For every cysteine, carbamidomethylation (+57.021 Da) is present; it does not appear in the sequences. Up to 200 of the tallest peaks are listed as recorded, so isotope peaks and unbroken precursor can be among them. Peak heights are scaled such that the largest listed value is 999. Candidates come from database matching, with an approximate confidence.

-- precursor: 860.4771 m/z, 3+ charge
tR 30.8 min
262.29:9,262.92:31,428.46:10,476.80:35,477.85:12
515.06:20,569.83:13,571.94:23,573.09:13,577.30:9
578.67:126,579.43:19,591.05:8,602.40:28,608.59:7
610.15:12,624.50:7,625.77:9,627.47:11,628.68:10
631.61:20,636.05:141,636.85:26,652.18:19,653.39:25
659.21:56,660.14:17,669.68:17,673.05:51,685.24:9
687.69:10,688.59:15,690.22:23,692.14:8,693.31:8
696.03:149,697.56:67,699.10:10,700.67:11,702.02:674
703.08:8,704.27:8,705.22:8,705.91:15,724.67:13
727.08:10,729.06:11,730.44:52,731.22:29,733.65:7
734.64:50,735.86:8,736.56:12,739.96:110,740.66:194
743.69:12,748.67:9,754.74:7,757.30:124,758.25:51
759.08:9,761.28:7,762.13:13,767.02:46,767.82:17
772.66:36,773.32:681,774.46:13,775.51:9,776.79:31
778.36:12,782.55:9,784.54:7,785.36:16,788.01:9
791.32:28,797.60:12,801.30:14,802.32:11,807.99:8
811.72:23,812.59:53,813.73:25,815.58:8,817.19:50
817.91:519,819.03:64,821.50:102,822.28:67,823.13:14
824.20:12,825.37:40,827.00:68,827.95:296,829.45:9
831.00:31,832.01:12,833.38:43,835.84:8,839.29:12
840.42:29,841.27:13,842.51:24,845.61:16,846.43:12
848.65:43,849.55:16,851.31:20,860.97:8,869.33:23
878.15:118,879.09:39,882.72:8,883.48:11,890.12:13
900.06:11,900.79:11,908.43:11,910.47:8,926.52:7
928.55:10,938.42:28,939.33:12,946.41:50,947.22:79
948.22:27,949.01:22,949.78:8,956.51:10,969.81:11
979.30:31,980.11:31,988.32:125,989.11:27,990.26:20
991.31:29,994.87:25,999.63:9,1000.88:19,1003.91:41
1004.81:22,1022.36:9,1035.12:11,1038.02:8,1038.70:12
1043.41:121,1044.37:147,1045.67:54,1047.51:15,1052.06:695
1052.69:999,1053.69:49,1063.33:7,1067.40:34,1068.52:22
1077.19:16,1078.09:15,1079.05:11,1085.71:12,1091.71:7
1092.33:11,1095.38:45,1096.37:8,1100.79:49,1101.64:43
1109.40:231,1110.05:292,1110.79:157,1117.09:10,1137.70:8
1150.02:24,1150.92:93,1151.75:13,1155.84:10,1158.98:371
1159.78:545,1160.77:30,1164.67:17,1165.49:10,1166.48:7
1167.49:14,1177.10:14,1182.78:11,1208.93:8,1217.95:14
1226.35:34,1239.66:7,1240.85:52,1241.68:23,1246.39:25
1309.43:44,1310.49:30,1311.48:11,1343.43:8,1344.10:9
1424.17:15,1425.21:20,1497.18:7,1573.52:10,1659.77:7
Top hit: VYVDPNHIELEDRVVAINRVTK
ID confidence: 0.99
Also possible: -
Monoisotopic mass: 2578.3867 Da; Precursor error: +8.8 ppm; Explained intensity: 38%; Bond coverage: 11 of 21; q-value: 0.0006; Protein's organism: Trichococcus patagoniensis; Measured neutral mass: 2578.409 Da; Order not shown by the fragments: P5-H7, L10-E11, R13-V14, V15-A16, I17-K22
Ion assignments: 1052.06 y18 2+, 773.32 y20 3+, 702.02 y18 3+, 1158.98 y20 2+, 827.95 y21 3+, 1110.05 y19 2+, 636.05 y11 2+, 578.67 y10 2+, 757.30 y13 2+, 1043.41 y18-H2O 2+ or y18-NH3 2+, 878.15 y15 2+, 821.50 y14 2+, 1240.85 y21 2+, 730.44 y6, 825.37 b7, 1067.40 b9, 840.42 b14 2+, 938.42 b8, 1068.52 b9 M+1, 939.33 b8 M+1

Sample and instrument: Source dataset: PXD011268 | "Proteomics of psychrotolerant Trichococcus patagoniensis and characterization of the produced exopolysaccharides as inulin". Biological source: Trichococcus patagoniensis. Sample conditions: strain: DSM 18806T; material: cells; treatment: growth at 0 °C; extract: French press lysate, in-gel tryptic digest; fraction: gel slice d. Peptides were generated by digestion with trypsin. The instrument in this experiment was LTQ Orbitrap; ions were fragmented by CID. Low-resolution MS/MS; allow 0.5 m/z on fragment masses.